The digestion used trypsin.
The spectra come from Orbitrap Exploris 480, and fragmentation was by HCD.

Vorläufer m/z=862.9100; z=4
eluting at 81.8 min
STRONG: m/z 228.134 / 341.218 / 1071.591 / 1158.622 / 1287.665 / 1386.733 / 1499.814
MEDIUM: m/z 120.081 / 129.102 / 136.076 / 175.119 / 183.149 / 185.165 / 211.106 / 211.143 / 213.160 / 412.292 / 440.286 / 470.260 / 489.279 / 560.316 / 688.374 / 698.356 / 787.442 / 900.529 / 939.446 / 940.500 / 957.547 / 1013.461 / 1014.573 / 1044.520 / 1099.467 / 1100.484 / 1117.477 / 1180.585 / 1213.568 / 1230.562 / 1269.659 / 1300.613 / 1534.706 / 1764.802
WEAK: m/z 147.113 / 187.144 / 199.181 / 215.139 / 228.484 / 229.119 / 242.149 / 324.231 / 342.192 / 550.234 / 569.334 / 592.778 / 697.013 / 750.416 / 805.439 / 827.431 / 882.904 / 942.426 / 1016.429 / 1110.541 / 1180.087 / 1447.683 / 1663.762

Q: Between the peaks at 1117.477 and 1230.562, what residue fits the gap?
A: The difference is 113.085, which corresponds to leucine or isoleucine (L/I), residue mass 113.084.

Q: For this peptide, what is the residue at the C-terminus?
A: Residue: lysine (K).

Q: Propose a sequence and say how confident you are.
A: SKDEAQDNGATIMPIITESFSLSAEDYEMKK
How sure: very high

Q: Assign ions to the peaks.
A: 147.113 y1, 698.356 y5, 942.426 y7, 1013.461 y8, 1100.484 y9, 1213.568 y10, 1300.613 y11, 1447.683 y12, 1534.706 y13, 1663.762 y14, 1764.802 y15, 882.904 y15 2+, 939.446 y16 2+, 1044.520 y18 2+, 1016.429 b10, 1117.477 b11, 1230.562 b12, 129.102 y1-H2O, 1099.467 b11-H2O, 550.234 b11-H2O 2+, 120.081 immonium F, 136.076 immonium Y